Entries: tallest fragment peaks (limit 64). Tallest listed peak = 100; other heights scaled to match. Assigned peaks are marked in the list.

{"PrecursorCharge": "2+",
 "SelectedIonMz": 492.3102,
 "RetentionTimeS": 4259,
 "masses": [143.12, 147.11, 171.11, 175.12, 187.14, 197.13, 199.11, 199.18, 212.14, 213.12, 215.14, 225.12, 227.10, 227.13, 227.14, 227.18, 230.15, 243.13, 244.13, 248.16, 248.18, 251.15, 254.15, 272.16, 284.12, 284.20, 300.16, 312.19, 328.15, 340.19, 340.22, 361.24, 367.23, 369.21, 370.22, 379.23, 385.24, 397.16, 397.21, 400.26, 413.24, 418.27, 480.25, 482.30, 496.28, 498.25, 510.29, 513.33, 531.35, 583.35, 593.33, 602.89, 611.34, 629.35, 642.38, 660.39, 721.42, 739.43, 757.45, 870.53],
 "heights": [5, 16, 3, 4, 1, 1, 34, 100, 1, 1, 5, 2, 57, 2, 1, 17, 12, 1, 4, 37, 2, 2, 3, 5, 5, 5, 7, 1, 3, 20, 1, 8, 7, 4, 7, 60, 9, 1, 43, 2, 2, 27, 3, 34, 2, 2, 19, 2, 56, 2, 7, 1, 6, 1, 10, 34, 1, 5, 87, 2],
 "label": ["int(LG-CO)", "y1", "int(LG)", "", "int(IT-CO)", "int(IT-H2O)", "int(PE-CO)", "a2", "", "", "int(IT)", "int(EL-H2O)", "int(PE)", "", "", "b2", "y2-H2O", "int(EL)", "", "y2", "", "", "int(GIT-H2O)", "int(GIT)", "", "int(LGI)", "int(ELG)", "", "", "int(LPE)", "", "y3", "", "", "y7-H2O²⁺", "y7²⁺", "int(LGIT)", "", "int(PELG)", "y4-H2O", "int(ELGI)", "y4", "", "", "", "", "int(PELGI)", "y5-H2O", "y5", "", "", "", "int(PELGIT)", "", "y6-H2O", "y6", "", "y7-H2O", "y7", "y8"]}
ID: ILPELGITK
Confidence in the match: 99%
Alternative assignments: none in contention
Molecular formula: C46H82N10O13
Calculated mass: 982.6063 Da
Bonds covered: 8 of 8
Neutral mass: 982.606 Da

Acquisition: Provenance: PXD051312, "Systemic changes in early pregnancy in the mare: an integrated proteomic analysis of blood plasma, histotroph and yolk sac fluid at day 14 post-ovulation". The sample derives from Equus caballus. Proteolytic enzyme: trypsin. Fragmentation | HCD.